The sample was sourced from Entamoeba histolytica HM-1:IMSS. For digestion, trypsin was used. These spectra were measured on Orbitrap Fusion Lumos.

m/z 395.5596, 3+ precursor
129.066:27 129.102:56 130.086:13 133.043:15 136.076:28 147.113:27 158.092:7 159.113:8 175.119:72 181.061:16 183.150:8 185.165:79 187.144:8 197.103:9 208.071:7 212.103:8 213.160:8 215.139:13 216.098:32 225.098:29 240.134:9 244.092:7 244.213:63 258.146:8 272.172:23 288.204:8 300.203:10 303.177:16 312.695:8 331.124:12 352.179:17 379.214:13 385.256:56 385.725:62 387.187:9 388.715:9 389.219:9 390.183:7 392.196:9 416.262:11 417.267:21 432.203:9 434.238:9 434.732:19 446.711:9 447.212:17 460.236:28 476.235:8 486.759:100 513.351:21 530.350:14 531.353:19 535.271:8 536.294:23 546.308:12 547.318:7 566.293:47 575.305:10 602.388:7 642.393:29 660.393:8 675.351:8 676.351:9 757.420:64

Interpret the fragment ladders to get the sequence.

The precursor ion at m/z 395.5596 carries charge 3+, so its neutral mass is 1183.657 Da.

Reading the y ions from the C-terminus, with water plus a proton (19.018) as the start:
y1 175.119: +156.101 = R
y2 288.204: +113.085 = L/I
y3 385.256: +97.052 = P
y4 513.351: +128.095 = K
y5 642.393: +129.042 = E
y6 757.420: +115.027 = D
From the last y ion to the intact peptide (MH+): 427.24 = a gap that this step does not resolve

From these steps alone: (427.24 Da)DEKPLR. Leu and Ile weigh the same, so both are written L.

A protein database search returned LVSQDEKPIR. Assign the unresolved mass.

LVSQ accounts for the 427.24 gap (calc. 427.243).
Calculated mass 1183.656 Da; observed 1183.657 Da.

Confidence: almost certain, 99%
Fragment assignments:
* 486.76 = y8++
* 185.17 = a2+
* 175.12 = y1+
* 757.42 = y6+
* 385.26 = y3+
* 642.39 = y5+
* 536.29 = y9++
* 513.35 = y4+
* 434.73 = y7-NH3++
* 379.21 = y6++
* 331.12 = internal SQD
* 434.24 = y7-H2O++
* 392.20 = b7-NH3++
* 213.16 = b2+
* 288.20 = y2+
* 312.70 = y5-H2O++
* 158.09 = y1-NH3+